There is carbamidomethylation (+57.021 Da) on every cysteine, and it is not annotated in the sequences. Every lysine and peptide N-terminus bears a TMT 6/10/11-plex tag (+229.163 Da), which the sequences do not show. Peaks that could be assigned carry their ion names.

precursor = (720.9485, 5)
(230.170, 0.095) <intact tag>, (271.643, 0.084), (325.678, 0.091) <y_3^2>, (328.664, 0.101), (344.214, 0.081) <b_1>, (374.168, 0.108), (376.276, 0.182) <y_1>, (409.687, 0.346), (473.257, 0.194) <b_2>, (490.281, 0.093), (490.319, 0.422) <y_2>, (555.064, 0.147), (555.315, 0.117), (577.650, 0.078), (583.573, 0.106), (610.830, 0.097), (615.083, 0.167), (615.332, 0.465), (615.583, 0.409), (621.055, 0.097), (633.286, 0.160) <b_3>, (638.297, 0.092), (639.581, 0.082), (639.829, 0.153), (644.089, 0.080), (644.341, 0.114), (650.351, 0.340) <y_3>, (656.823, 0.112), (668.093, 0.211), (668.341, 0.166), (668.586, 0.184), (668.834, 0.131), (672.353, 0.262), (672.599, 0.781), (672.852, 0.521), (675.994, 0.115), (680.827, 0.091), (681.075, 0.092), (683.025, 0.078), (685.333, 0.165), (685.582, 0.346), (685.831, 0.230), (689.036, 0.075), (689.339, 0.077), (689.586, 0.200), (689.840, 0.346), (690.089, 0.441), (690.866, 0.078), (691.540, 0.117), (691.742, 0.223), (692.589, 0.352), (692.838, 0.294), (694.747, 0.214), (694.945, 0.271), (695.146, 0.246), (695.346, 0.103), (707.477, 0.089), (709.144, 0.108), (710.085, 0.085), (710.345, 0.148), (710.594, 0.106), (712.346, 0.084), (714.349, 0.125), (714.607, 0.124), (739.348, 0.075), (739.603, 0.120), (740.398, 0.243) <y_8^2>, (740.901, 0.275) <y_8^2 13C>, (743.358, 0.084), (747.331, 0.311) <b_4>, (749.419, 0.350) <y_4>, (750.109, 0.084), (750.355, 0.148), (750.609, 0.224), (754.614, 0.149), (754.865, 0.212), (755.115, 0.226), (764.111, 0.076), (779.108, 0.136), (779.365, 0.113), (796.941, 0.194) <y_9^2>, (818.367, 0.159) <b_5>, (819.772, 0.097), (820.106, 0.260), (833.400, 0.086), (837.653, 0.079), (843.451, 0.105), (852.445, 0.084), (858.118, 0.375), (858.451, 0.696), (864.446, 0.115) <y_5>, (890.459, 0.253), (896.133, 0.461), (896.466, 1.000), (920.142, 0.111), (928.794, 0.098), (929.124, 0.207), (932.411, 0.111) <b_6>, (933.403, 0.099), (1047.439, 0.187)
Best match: NECNANNGS(+79.97)DKEHLKEEDVCNK
Probability correct: 99%
Mods: phosphorylation on S9 | Bonds covered: 13 of 21 | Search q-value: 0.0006 | Measured neutral mass: 3599.706 Da | Order not shown by the fragments: N7-H13, K15-E17

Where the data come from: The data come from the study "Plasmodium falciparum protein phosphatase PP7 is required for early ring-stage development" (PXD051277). The sample originates from Plasmodium falciparum 3D7. Experimental condition: strain: 3D7 DiCre PP7-HA:loxP; material: schizonts (saponin-lysed parasite pellet); medium: RPMI 1640 with Albumax II in human erythrocytes; extract: SMOAC phosphopeptide enrichment, basic reversed-phase fractionation; tmt channels: vehicle (DMSO) vs rapamycin-induced PP7 disruption, 5 each; fraction: fraction 4. The protease here was trypsin. For these measurements the instrument was Orbitrap Eclipse and fragmentation was done by CID.